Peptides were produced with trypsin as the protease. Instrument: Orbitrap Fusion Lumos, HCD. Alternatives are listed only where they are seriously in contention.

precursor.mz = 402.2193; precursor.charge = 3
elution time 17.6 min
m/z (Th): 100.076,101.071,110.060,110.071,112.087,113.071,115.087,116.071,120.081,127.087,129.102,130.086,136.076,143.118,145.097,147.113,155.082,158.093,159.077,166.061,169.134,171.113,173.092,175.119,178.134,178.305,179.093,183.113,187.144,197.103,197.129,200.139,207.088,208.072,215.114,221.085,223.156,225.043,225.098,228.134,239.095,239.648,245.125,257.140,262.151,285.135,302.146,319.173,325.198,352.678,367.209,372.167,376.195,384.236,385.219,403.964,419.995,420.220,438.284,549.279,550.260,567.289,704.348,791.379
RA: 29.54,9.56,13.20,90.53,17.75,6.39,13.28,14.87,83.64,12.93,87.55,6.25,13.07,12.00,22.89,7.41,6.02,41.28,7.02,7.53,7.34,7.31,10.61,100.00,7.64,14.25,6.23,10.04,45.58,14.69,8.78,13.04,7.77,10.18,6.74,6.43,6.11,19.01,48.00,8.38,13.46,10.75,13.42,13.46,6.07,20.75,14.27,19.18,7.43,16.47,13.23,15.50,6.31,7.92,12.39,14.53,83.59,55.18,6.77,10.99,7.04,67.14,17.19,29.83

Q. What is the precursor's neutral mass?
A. Result 1203.636 Da; calc: (m/z − 1.00728) × 3.

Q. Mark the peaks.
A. y1+ +R at 175.119 | y2+ +S at 262.151 | y3+ +G at 319.173 | y4+ +T at 420.220 | y5+ +F at 567.289 | y6+ +H at 704.348 | y6++ at 352.678 | y7+ +S at 791.379 | b2+ +AT at 173.092 | y1-NH3+ at 158.093 | y2-NH3+ at 245.125 | y3-NH3+ at 302.146 | y5-H2O+ at 549.279 | y5-NH3+ at 550.260 | b2-H2O+ at 155.082 | a2+ at 145.097 | int. TG at 159.077 | int. SH-CO at 197.103 | int. SH-H2O at 207.088 | int. SH at 225.098 | int. HF-CO at 257.140 | int. HF at 285.135 | int. SHF at 372.167 | imm. H at 110.071 | imm. R-NH3 at 112.087 | imm. F at 120.081

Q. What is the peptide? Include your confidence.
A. {"ATIKSHFTGSR": "99%"}

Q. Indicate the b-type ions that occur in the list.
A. b2.

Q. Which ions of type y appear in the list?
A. y1, y2, y3, y4, y5, y6 and y7.

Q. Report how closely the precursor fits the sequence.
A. By calculation the m/z is 402.2193, which means an error of 0.0 ppm.